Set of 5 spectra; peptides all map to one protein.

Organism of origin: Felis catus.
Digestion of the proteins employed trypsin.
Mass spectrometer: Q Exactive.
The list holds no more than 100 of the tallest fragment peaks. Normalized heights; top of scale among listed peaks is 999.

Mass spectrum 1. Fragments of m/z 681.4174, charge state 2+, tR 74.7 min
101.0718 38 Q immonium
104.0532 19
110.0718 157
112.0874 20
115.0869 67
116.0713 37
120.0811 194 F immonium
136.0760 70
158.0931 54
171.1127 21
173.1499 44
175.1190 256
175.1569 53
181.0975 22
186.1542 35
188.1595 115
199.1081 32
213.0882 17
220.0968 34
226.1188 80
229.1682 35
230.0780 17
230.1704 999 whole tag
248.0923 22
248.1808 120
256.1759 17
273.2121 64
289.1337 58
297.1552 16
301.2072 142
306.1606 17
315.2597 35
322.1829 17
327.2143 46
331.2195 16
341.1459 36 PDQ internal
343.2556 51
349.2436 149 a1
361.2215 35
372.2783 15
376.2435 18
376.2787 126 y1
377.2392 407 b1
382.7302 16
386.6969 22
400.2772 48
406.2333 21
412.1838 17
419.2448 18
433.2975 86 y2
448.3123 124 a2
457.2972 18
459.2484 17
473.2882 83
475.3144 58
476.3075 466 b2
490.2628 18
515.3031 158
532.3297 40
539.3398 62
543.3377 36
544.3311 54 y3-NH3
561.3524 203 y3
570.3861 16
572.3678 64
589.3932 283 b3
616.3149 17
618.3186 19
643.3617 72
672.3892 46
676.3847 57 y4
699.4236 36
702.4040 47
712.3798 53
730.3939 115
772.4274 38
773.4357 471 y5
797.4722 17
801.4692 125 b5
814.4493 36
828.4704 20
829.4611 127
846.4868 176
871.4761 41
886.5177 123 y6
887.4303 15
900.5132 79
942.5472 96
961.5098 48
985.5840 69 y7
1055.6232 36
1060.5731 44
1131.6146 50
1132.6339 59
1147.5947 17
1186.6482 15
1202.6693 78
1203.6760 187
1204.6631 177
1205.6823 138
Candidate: [TMT6plex]-FVLPDQGK[TMT6plex]
Match probability: 0.99

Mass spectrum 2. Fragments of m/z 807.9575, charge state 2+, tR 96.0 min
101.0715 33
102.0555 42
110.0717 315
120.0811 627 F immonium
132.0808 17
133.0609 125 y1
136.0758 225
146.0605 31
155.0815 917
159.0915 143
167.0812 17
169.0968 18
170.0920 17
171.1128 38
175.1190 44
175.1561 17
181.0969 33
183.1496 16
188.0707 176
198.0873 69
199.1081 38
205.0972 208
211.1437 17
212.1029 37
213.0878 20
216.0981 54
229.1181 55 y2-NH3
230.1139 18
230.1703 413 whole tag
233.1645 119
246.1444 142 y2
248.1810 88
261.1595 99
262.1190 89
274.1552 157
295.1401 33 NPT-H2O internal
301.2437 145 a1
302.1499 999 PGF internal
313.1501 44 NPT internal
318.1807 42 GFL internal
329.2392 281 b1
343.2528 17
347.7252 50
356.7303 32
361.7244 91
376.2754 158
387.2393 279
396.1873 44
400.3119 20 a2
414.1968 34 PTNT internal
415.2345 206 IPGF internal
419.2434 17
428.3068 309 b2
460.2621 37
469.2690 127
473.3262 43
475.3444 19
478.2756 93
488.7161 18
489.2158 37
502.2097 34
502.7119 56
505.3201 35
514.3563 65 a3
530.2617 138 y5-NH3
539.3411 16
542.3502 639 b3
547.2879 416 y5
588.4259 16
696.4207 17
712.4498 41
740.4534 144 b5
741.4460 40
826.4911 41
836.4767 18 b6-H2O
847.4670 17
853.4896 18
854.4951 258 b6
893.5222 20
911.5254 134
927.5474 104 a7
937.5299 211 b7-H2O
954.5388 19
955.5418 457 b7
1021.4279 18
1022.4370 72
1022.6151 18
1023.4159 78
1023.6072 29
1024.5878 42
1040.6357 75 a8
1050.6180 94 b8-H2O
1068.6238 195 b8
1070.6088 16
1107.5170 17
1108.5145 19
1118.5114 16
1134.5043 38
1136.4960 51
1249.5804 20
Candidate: [TMT6plex]-VVNPTNTIPGFLN
Match probability: 0.99

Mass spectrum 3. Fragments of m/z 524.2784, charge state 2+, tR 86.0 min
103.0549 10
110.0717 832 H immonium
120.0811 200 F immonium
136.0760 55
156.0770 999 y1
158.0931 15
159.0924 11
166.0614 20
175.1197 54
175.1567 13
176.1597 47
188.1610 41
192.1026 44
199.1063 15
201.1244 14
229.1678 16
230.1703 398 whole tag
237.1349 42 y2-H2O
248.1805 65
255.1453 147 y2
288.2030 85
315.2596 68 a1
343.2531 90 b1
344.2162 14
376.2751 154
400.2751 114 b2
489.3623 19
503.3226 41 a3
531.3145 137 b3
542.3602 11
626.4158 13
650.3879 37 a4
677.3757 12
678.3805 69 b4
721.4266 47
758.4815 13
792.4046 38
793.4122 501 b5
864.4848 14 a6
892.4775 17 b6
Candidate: [TMT6plex]-LGMFDVH
Match probability: 0.98

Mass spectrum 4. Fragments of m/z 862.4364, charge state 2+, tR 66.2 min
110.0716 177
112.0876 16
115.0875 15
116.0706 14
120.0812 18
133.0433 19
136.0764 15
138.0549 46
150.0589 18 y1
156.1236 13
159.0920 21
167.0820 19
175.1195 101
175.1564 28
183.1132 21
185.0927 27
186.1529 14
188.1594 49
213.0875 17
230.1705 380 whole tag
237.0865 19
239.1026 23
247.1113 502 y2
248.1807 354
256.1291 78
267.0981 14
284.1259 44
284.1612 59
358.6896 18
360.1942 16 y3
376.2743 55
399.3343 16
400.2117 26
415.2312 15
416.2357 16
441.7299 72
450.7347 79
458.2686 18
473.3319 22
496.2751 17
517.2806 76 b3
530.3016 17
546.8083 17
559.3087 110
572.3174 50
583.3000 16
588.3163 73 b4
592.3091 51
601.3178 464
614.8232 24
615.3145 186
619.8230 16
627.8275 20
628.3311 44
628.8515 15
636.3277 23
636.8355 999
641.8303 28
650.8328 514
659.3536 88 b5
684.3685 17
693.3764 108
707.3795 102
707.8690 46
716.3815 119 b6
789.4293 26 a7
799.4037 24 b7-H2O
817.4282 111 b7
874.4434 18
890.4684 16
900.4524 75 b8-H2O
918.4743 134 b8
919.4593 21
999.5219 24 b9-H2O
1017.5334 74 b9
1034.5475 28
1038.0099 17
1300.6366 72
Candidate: [TMT6plex]-GTEAAGTTVM[Oxidation]EAIPM
Match probability: 0.90

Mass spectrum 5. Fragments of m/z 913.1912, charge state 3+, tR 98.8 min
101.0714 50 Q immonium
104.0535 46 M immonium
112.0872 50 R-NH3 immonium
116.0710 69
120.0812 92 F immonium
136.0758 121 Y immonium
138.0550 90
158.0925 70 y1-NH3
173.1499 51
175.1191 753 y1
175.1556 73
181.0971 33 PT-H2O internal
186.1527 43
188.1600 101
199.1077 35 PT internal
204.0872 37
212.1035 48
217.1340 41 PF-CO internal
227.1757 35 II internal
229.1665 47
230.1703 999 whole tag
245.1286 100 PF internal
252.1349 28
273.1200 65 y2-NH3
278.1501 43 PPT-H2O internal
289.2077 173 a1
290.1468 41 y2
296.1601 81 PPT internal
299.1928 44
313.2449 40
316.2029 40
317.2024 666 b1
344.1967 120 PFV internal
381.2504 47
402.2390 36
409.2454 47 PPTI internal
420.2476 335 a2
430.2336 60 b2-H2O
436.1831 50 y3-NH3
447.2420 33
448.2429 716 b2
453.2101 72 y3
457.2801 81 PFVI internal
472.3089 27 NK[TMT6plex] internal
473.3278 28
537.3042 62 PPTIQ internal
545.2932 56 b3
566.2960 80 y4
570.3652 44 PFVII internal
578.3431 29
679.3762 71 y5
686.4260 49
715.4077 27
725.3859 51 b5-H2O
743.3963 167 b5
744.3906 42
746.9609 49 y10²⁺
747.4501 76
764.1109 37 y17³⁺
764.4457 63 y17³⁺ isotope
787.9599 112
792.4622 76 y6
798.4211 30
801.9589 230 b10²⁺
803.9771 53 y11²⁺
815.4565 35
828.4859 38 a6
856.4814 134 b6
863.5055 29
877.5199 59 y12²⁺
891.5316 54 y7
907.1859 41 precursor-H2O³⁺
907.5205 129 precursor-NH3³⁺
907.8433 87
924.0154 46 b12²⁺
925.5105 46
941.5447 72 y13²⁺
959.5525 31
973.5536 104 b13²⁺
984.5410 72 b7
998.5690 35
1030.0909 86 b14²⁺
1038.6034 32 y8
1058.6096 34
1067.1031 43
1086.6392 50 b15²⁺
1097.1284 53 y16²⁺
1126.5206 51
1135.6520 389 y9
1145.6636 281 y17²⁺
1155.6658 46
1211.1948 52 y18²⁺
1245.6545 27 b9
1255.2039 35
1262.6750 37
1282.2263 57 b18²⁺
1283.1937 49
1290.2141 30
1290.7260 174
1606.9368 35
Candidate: [TMT6plex]-SMPPTIQFNK[TMT6plex]PFVIILYDR
Match probability: 0.99

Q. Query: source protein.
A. Serpin domain-containing protein (SERPINA4, A0ABI7Y024).

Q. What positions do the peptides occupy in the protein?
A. LGMFDVH (315-321), FVLPDQGK (343-350), GTEAAGTTVMEAIPM (435-449), SMPPTIQFNKPFVIILYDR (450-468), VVNPTNTIPGFLN (479-491).

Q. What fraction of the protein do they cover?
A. 62 of 500 residues covered (12%).